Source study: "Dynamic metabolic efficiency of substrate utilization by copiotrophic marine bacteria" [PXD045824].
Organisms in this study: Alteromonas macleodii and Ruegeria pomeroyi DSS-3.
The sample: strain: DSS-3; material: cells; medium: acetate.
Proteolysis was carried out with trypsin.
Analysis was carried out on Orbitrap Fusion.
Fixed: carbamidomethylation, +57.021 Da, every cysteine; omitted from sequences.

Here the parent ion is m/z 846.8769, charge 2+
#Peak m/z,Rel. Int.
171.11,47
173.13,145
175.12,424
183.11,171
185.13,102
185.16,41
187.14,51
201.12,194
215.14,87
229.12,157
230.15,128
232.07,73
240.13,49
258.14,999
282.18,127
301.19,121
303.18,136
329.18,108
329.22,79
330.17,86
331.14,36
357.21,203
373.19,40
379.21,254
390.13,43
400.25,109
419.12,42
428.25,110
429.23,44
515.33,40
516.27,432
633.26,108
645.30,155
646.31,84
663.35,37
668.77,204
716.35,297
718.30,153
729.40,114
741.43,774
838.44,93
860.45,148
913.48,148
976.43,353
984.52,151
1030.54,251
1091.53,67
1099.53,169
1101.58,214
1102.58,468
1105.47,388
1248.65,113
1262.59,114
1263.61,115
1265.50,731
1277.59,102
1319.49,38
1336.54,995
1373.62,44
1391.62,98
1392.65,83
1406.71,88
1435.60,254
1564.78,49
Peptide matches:
1. SGIVACEEMAEHGFR (0.99)
PTMs: only the fixed ones | Formula: C70H109N21O24S2 | Matched intensity: 54% | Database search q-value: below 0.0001 | Species: Ruegeria pomeroyi | Order not fixed by the main ion series: S1-I3, E8-M9, A10-E11, G13-F14
Annotation: [(171.11, "GI internal"), (175.12, "y1"), (230.15, "a3"), (232.07, "AC internal"), (240.13, "b3-18"), (258.14, "b3"), (329.22, "a4"), (331.14, "VAC internal"), (357.21, "b4"), (379.21, "y3"), (400.25, "a5"), (419.12, "CEE internal"), (428.25, "b5"), (516.27, "y4"), (633.26, "y10^2+"), (668.77, "y11^2+"), (716.35, "y6"), (718.30, "y12^2+"), (976.43, "y8"), (1105.47, "y9"), (1265.50, "y10"), (1336.54, "y11"), (1435.60, "y12")]